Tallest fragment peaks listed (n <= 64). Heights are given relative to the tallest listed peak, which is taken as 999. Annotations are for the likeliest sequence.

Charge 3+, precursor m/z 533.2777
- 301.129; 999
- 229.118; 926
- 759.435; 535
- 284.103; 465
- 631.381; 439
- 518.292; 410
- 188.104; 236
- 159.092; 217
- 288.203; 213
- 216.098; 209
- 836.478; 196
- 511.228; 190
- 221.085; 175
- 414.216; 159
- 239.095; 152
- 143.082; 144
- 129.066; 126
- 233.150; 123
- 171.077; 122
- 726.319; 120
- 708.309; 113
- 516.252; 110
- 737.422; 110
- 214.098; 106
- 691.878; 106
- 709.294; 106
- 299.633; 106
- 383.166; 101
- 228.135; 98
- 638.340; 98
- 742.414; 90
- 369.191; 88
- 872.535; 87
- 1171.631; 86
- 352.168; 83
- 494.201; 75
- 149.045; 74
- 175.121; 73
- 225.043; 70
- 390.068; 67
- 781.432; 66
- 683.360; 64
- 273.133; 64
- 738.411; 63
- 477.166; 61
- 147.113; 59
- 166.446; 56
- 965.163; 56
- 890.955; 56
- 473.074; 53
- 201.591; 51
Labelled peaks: 175.12 -> y1+ +R; 288.20 -> y2+ +I; 518.29 -> y4+ +TE; 631.38 -> y5+ +I; 759.44 -> y6+ +Q; 872.54 -> y7+ +L; 1171.63 -> y10+ +GNQ; 691.88 -> y12++ +PN; 216.10 -> b2+ +NT; 726.32 -> b7+; 742.41 -> y6-NH3+; 683.36 -> y12-NH3++; 708.31 -> b7-H2O+; 709.29 -> b7-NH3+; 188.10 -> a2+; 383.17 -> internal-PNGN; 511.23 -> internal-PNGNQ
Peptide candidates:
  NTPNGNQLQITEIR (prob. 99%)
Mods: none
Mass error: -6.7 ppm
Bonds covered: 8 of 13
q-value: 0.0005
Protein match: SspA (sspA, C5H8J4)
Neutral mass: 1596.811 Da
Peptide ends: one end was not made by the enzyme
Order taken from the database: N1-T2, P3-N4, G5-Q7, T11-E12

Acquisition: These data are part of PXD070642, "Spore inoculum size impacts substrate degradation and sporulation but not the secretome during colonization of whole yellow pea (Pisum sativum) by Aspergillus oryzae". The study's record names Lathyrus oleraceus and Aspergillus oryzae RIB40. Experimental condition: material: aqueous extract of colonized pea; time: 7 days; medium: whole yellow pea (solid-state fermentation). For digestion, trypsin was used. Acquisition was done on Orbitrap Exploris 480.